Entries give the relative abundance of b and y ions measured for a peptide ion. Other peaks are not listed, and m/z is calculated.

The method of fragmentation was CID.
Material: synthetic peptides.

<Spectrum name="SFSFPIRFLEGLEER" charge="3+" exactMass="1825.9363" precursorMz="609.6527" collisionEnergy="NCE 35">
<MZ>217.106 235.108 304.162 322.140 366.680 423.222 433.204 469.208 491.761 496.756 546.288 548.303 566.261 574.807 603.310 631.349 641.335 679.875 697.877 732.352 753.409 796.925 835.446 845.436</MZ>
<I>40 120 70 50 10 40 50 20 20 110 50 80 50 40 120 20 10 550 40 100 180 1000 10 20</I>
<annotation>"y3^2" "b2" "y2" "b3" "y6^2" "y7^2" "y3" "b4" "b8^2" "y8^2" "y4" "b9^2" "b5" "y9^2" "y5" "y10^2" "b11^2" "y11^2" "b12^2" "y6" "y12^2" "y13^2" "b7" "y7"</annotation>
</Spectrum>

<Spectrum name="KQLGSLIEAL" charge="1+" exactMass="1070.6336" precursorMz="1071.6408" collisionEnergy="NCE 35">
<MZ>370.245 427.266 445.266 514.298 627.382 702.403 740.466 815.487 869.509 940.546 943.546</MZ>
<I>30 30 10 50 210 20 630 100 700 1000 120</I>
<annotation>"b3" "b4" "y4" "b5" "b6" "y7" "b7" "y8" "b8" "b9" "y9"</annotation>
</Spectrum>

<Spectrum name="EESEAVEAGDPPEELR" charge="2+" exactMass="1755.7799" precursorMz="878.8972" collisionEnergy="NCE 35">
<MZ>288.203 417.246 456.725 546.288 643.341 645.273 706.339 740.394 749.855 774.315 814.376 845.352 855.421 902.374 912.442 983.479 1017.401 1112.522 1114.453 1211.590 1282.627 1340.549 1469.591 1582.676</MZ>
<I>30 20 20 20 30 90 50 1000 20 70 30 130 100 40 230 190 460 270 20 80 30 20 20 20</I>
<annotation>"y2" "y3" "y8^2" "y4" "y5" "b6" "y13^2" "y6" "y14^2" "b7" "y15^2" "b8" "y7" "b9" "y8" "y9" "b10" "y10" "b11" "y11" "y12" "b13" "b14" "b15"</annotation>
</Spectrum>

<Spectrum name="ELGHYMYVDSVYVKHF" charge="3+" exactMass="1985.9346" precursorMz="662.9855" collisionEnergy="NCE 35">
<MZ>303.145 347.190 396.724 431.240 437.214 440.240 447.694 497.753 530.309 547.287 554.742 598.258 600.278 628.819 647.792 693.372 694.339 729.324 731.318 775.871 778.858 792.440 842.906 844.401 872.911 879.472 894.381 911.435 993.450 994.499 1093.568 1108.477 1195.509 1294.577</MZ>
<I>262 279 98 131 33 344 33 197 295 98 66 246 82 131 246 1000 574 33 49 558 33 115 16 115 492 164 361 426 66 262 33 82 49 16</I>
<annotation>"y2" "y5^2" "y6^2" "y3" "b4" "y7^2" "b7^2" "y8^2" "y4" "y9^2" "b9^2" "b10^2" "b5" "y10^2" "b11^2" "y5" "y11^2" "b12^2" "b6" "y12^2" "b13^2" "y6" "b14^2" "y13^2" "y14^2" "y7" "b7" "b15^2" "b8" "y8" "y9" "b9" "b10" "b11"</annotation>
</Spectrum>

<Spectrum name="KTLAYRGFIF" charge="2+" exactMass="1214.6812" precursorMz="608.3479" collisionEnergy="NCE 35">
<MZ>230.150 279.170 343.234 395.732 401.716 414.271 426.239 469.266 493.777 525.808 544.300 577.334 639.361 733.436 790.457 802.425 873.462 937.525 986.546 1050.609 1087.594</MZ>
<I>50 50 20 30 10 40 10 150 30 1000 20 70 50 50 20 200 270 120 430 80 580</I>
<annotation>"b2" "y2" "b3" "b7^2" "y6^2" "b4" "y3" "b8^2" "y8^2" "b9^2" "y9^2" "b5" "y5" "b6" "b7" "y6" "y7" "b8" "y8" "b9" "y9"</annotation>
</Spectrum>

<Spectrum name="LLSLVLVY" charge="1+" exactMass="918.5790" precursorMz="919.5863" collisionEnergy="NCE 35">
<MZ>281.150 394.234 427.292 493.302 526.360 606.386 639.444 693.418 738.512</MZ>
<I>10 20 20 20 190 20 390 100 1000</I>
<annotation>"y2" "y3" "b4" "y4" "b5" "y5" "b6" "y6" "b7"</annotation>
</Spectrum>

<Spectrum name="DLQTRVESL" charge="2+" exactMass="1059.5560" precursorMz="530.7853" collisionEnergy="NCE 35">
<MZ>219.134 229.118 348.177 357.177 416.730 421.722 447.245 458.225 465.238 473.272 603.346 614.326 704.394 713.394 832.452 842.437 929.469</MZ>
<I>490 100 120 70 330 50 160 80 570 20 100 250 310 320 190 1000 200</I>
<annotation>"y2" "b2" "y3" "b3" "y7^2" "b7^2" "y4" "b4" "b8^2" "y8^2" "y5" "b5" "y6" "b6" "y7" "b7" "b8"</annotation>
</Spectrum>

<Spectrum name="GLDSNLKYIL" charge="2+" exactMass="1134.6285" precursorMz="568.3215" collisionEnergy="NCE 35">
<MZ>245.186 286.140 373.172 408.249 446.232 483.269 487.215 502.774 536.344 539.811 600.299 649.428 728.394 763.471 850.503 891.457 965.530 1004.541</MZ>
<I>45 15 30 45 104 45 30 1000 134 119 75 75 60 30 30 403 60 582</I>
<annotation>"y2" "b3" "b4" "y3" "b8^2" "y8^2" "b5" "b9^2" "y4" "y9^2" "b6" "y5" "b7" "y6" "y7" "b8" "y8" "b9"</annotation>
</Spectrum>

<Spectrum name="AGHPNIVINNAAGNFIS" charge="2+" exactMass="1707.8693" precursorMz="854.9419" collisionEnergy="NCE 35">
<MZ>366.202 537.267 586.812 590.305 608.304 672.344 679.341 689.373 745.879 790.913 793.384 802.457 819.423 907.427 916.500 1020.511 1030.543 1101.580 1119.579 1172.617 1229.639 1343.682 1443.759</MZ>
<I>10 20 10 60 50 100 40 150 950 10 360 1000 50 70 40 80 50 100 30 120 40 40 10</I>
<annotation>"y3" "y5" "b12^2" "b6" "y6" "b14^2" "y7" "b7" "b15^2" "y15^2" "y8" "b8" "y16^2" "y9" "b9" "y10" "b10" "b11" "y11" "b12" "b13" "b14" "y14"</annotation>
</Spectrum>

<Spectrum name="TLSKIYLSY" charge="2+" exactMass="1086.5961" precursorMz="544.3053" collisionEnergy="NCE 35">
<MZ>182.081 215.139 269.113 302.171 382.197 430.266 437.239 453.768 493.781 658.345 706.413 786.440 819.497 873.472 906.529</MZ>
<I>160 250 300 20 70 50 10 100 20 30 130 40 410 1000 320</I>
<annotation>"y1" "b2" "y2" "b3" "y3" "b4" "y7^2" "b8^2" "y8^2" "y5" "b6" "y6" "b7" "y7" "b8"</annotation>
</Spectrum>

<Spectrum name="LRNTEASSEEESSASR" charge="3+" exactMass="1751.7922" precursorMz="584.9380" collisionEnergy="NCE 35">
<MZ>175.119 262.151 270.192 318.651 333.188 343.185 383.172 386.701 420.220 430.217 447.694 485.283 491.210 494.738 507.252 534.726 559.260 570.244 614.326 623.781 636.295 667.297 685.363 710.813 746.332 765.337 772.395 789.848 859.427 894.380 981.412 988.469 1068.444 1117.512</MZ>
<I>29 261 14 29 406 43 72 58 609 101 72 29 145 522 942 130 1000 116 391 841 710 507 217 246 319 565 232 188 130 130 58 159 29 58</I>
<annotation>"y1" "y2" "b2" "y6^2" "y3" "b6^2" "y7^2" "b7^2" "y4" "b8^2" "y8^2" "b4" "y9^2" "b9^2" "y5" "y10^2" "b10^2" "y11^2" "b5" "b11^2" "y6" "b12^2" "b6" "b13^2" "b14^2" "y7" "b7" "b15^2" "b8" "y8" "y9" "b9" "y10" "b10"</annotation>
</Spectrum>